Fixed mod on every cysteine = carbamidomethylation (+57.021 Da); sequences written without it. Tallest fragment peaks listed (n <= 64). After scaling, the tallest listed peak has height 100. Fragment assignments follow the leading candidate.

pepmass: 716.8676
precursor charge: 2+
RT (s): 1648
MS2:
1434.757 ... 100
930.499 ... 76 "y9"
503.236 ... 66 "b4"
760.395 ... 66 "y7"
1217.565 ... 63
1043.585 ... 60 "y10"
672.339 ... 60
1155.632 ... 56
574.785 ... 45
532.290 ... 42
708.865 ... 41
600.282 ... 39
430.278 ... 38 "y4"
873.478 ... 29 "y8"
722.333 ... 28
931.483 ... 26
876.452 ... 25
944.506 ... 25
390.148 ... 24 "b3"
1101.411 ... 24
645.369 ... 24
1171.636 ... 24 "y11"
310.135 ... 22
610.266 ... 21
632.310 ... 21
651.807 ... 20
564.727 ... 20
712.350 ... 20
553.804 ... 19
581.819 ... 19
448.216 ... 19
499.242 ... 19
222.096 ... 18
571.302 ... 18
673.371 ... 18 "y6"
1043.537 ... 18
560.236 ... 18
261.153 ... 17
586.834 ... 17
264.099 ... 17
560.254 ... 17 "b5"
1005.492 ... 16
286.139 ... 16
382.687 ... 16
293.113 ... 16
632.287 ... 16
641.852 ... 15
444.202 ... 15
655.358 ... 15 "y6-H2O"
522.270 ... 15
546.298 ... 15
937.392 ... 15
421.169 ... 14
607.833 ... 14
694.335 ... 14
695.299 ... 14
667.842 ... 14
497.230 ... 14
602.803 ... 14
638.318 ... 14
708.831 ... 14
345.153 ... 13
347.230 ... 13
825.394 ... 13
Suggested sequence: NM(+15.99)QLGLSQDAIAR (confidence 99%)
Backbone bonds with an ion: 7 of 12
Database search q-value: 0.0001
Protein match: Parvulin-like PPIase (BruAb1_1145, Q57D00)
Protein's organism: Brucella abortus
Neutral mass: 1431.721 Da
Order taken from the database: N1-M2, Q8-D9, A10-R13

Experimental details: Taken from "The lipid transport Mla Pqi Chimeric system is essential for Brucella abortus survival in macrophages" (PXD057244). The sample is from Brucella abortus. Proteolytic enzyme: trypsin. These spectra were measured on timsTOF Pro.